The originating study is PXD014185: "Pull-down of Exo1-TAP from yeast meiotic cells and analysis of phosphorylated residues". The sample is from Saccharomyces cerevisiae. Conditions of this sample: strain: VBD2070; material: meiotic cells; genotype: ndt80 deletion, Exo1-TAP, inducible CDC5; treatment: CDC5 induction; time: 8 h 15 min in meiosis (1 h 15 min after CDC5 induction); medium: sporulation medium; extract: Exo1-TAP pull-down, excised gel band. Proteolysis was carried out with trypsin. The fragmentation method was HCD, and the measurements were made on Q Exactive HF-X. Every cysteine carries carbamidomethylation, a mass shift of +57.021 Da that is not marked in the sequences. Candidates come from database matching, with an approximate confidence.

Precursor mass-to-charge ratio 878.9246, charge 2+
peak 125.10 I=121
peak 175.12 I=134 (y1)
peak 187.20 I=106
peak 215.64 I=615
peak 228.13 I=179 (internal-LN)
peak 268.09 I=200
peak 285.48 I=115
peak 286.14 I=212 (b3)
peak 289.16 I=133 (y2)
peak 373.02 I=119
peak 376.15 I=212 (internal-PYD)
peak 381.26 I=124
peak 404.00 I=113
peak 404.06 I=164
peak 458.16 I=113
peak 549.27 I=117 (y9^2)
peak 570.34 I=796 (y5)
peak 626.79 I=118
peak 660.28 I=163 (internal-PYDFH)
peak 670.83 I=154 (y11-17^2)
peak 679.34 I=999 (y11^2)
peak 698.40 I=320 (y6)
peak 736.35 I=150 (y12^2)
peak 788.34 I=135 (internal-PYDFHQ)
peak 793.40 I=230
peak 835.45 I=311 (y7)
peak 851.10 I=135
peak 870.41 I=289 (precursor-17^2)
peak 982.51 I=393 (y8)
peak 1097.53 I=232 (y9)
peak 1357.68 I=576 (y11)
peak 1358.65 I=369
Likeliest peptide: GDLNPYDFHQPLANR
Estimated confidence: 99%
PTMs: none
Chemical formula: C78H113N23O24
Protein match: Exodeoxyribonuclease 1 (EXO1, P39875)
Location: 348-362
Species: Saccharomyces cerevisiae
Termini: one end was not made by the enzyme